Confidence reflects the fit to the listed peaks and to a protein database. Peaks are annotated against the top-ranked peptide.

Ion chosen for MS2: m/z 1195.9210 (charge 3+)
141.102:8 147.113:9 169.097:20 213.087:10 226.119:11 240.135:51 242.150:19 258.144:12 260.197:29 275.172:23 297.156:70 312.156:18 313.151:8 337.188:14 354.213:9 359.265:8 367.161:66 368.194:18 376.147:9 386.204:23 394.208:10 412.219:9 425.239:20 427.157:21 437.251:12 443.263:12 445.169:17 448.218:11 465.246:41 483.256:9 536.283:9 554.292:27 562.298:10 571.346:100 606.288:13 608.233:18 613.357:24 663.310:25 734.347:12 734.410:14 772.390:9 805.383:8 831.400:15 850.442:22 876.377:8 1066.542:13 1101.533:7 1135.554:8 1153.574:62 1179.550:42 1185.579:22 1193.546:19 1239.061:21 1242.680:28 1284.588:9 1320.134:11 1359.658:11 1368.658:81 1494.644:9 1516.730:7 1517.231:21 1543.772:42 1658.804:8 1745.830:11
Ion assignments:
- 147.11: y1 +K
- 260.20: y2 +L
- 1242.68: y13
- 1543.77: y16 +GED
- 772.39: y16 2+
- 1658.80: y17 +N[Deamidated]
- 1745.83: y18 +S
- 1101.53: y23 2+
- 1185.58: y25 2+ +PA
- 1320.13: y28 2+ +PGD
- 1368.66: y29 2+ +P
- 1516.73: y32 2+ +PAQ
- 258.14: b3 +GSL
- 386.20: b4 +Q
- 483.26: b5 +P
- 554.29: b6 +A
- 850.44: b9 +PAQ
- 1359.66: y29-H2O 2+
- 240.14: b3-H2O
- 368.19: b4-H2O
- 465.25: b5-H2O
- 536.28: b6-H2O
- 297.16: internal QPA
- 337.19: internal PAPA
- 367.16: internal PPGD
- 394.21: internal QPAP
- 562.30: internal PAPAQP
- 1517.23: y32 2+ isotope
Best candidate: GSLQPAPAQPPGDPAAQASVSN[Deamidated]GEDAGGGAGRELVDLK [probable]
PTMs: deamidation on N22
Molecular formula: C150H241N45O57
Theoretical neutral mass: 3584.7343 Da
Error: +1.9 ppm
Matched intensity: 51%
Organism: Homo sapiens
Measured neutral mass: 3584.741 Da

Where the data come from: Sample from Homo sapiens. Experimental condition: clinical group: histologically normal; time: fetal; material: heart; extract: basic reversed-phase peptide fractionation; method: basic reversed-phase fractionation, LTQ Orbitrap Elite; fraction: 12. The protease here was trypsin. Spectra were acquired by HCD fragmentation.